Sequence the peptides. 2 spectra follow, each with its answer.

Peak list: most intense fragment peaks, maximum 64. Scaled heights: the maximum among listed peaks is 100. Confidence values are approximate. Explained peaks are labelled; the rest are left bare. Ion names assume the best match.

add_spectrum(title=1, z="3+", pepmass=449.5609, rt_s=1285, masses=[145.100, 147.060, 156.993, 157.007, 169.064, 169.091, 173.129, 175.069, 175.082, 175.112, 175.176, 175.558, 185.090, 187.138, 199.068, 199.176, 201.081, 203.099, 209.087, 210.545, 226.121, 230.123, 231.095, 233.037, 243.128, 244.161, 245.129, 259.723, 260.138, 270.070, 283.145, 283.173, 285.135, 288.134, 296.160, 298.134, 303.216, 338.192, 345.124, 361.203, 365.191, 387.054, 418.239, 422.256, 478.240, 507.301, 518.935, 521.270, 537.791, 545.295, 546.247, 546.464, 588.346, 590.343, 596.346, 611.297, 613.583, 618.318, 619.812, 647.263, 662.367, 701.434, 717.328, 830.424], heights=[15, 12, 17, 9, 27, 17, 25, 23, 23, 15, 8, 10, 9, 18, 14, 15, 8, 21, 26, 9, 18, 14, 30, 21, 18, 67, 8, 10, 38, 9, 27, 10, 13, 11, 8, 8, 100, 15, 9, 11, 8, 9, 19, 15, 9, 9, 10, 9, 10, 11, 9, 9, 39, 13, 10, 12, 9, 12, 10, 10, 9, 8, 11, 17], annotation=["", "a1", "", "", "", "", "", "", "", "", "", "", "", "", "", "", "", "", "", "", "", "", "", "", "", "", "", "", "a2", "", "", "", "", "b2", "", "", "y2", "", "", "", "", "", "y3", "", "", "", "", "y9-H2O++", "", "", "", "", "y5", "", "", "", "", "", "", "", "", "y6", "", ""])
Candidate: C[+71.0371]LEDNLGIDKR
Confidence: 0.90

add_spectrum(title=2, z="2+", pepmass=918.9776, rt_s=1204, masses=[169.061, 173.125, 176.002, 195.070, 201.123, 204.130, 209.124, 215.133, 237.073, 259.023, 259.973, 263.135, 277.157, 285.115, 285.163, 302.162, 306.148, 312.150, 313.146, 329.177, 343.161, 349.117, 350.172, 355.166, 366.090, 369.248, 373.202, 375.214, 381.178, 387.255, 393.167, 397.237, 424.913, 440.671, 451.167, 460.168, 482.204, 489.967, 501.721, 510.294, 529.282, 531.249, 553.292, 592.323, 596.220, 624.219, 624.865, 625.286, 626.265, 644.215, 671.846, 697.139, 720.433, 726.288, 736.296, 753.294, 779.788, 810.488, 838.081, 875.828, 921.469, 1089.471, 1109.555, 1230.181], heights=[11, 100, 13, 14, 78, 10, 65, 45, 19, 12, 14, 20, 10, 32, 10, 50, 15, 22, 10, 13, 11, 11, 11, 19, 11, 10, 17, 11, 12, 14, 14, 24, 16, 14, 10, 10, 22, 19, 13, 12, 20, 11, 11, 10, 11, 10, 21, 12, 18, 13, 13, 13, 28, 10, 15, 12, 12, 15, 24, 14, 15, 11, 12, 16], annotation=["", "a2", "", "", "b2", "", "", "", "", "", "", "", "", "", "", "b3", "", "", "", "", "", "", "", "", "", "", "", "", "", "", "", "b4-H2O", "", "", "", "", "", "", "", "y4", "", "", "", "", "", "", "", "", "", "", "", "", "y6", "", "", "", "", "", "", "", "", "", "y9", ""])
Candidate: SITIANQTNC[+71.0371]PLYVTK
Confidence: 0.90

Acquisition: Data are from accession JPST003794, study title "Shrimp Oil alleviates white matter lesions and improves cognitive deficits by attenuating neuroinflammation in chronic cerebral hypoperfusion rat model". The digestion used trypsin.